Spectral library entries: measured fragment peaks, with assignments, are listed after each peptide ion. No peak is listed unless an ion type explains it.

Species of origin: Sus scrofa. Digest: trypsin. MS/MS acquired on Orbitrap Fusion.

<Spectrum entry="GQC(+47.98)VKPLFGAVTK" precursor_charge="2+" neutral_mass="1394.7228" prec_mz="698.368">
<peak_mz>129.102 147.112 169.060 186.087 228.170 248.160 309.087 320.055 337.081 347.228 358.213 379.165 408.155 416.750 418.269 419.125 436.150 471.790 472.284 475.288 480.798 486.275 530.332 585.340 605.831 622.357 660.852 689.851 735.444 814.481 832.493 942.578 960.588 1059.654 1210.646</peak_mz>
<rel_int>16 2 3 8 3 7 1 1 15 3 1 4 25 3 1 1 16 2 2 9 49 3 5 6 3 7 1 1 2 4 100 3 53 2 3</rel_int>
<ann>"y1-18" "y1" "b2-17" "b2" "internal VK" "y2" "a3" "b3-17" "b3" "y3" "internal PLF" "internal C(+47.98)VK" "a4" "y8^2+" "y4" "b4-17" "b4" "y9-18^2+" "y9-17^2+" "y5" "y9^2+" "internal PLFGA" "y10^2+" "internal PLFGAV" "y11^2+" "y6" "y12-18^2+" "prec-17^2+" "y7" "y8-18" "y8" "y9-18" "y9" "y10" "y11"</ann>
</Spectrum>
Confidence: 90%

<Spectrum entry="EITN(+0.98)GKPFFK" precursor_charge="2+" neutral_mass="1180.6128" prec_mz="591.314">
<peak_mz>120.080 129.102 130.086 147.113 186.124 215.139 225.123 243.134 294.181 301.150 326.171 362.213 392.197 402.198 419.727 461.247 470.251 526.793 538.303 582.308 666.398 723.418 838.444 921.482 939.492</peak_mz>
<rel_int>28 20 7 16 4 100 11 17 8 3 15 10 5 5 25 11 55 5 40 46 4 30 48 7 74</rel_int>
<ann>"imm(F)" "y1-18" "y1-17" "y1" "internal GK" "a2" "b2-18" "b2" "y2" "internal N(+0.98)GK" "b3-18" "y6^2+" "internal PFF" "internal TN(+0.98)GK" "y7^2+" "y8-18^2+" "y8^2+" "y9^2+" "y4" "prec-18^2+" "y5" "y6" "y7" "y8-18" "y8"</ann>
</Spectrum>
Confidence: 99%